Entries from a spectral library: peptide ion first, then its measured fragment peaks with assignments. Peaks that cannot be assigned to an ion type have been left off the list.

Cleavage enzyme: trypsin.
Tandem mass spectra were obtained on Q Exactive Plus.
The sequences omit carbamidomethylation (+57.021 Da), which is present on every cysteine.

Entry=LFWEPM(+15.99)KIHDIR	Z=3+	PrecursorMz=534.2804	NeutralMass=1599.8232
(120.08,100) (Imm-F);
(159.09,50) (Imm-W);
(175.12,23) (y1);
(233.16,38) (a2);
(245.10,5) (int. PM(+15.99));
(288.20,79) (y2);
(540.29,13) (y4);
(653.37,6) (y5);
(738.36,7) (int. PM(+15.99)KIHD);
(781.46,7) (y6);
(961.56,15) (y8-CH4SO);
(1025.55,6) (y8)
//
Confidence in the match: almost certain

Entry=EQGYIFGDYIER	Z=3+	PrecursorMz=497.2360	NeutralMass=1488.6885
(120.08,100) (Imm-F);
(136.08,45) (Imm-Y);
(175.12,18) (y1);
(240.10,10) (b2-H2O);
(287.14,3) (a3);
(297.12,17) (b3-H2O);
(304.16,10) (y2);
(320.12,2) (int. FGD);
(336.12,3) (int. GDY);
(349.15,2) (int. QGY);
(417.25,15) (y3);
(450.20,2) (a4);
(460.18,8) (b4-H2O);
(478.19,2) (b4);
(580.31,25) (y4);
(591.28,4) (b5);
(695.34,11) (y5);
(734.34,3) (y6-H2O);
(752.35,31) (y6);
(899.42,7) (y7)
//
Confidence in the match: almost certain

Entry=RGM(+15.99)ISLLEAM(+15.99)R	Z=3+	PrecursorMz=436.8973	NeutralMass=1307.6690
(102.06,16) (Imm-E);
(158.09,8) (y1-NH3);
(175.12,43) (y1);
(181.09,6) (b3²⁺);
(215.14,9) (int. LE-CO);
(243.13,7) (int. LE);
(272.14,23) (b5-H2O²⁺);
(281.14,27) (b5²⁺);
(329.19,44) (y3-CH4SO);
(361.17,54) (b3);
(393.19,37) (y3);
(446.25,9) (a4);
(458.24,100) (y4-CH4SO);
(474.25,27) (b4);
(497.28,19) (b5-CH4SO);
(522.23,94) (y4);
(543.27,31) (b5-H2O);
(561.28,48) (b5);
(571.32,70) (y5-CH4SO);
(610.37,21) (b6-CH4SO);
(635.32,44) (y5);
(646.37,48) (a6);
(674.37,67) (b6);
(684.40,35) (y6-CH4SO);
(787.44,7) (b7)
//
Confidence in the match: almost certain

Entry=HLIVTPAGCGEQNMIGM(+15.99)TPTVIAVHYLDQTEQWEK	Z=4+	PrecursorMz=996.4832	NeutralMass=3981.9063
(346.23,32) (b3-H2O);
(364.23,43) (b3);
(435.31,8) (a4);
(462.23,25) (y3);
(463.30,93) (b4);
(546.34,65) (b5-H2O);
(564.35,100) (b5);
(689.34,18) (b13²⁺);
(732.44,39) (b7);
(754.85,19) (b14²⁺);
(789.46,28) (b8);
(948.45,38) (y7);
(949.49,44) (b9);
(1006.52,20) (b10);
(1029.02,28) (y17²⁺);
(1063.47,24) (y8);
(1135.56,52) (b11);
(1149.57,23) (y20-CH4SO²⁺);
(1176.55,33) (y9);
(1181.57,41) (y20²⁺);
(1238.12,36) (y21²⁺);
(1263.61,19) (b12);
(1339.63,45) (y10);
(1377.65,24) (b13);
(1476.67,82) (y11);
(1508.68,32) (b14);
(1575.74,32) (y12);
(1646.78,50) (y13);
(1759.86,33) (y14)
//
Confidence in the match: almost certain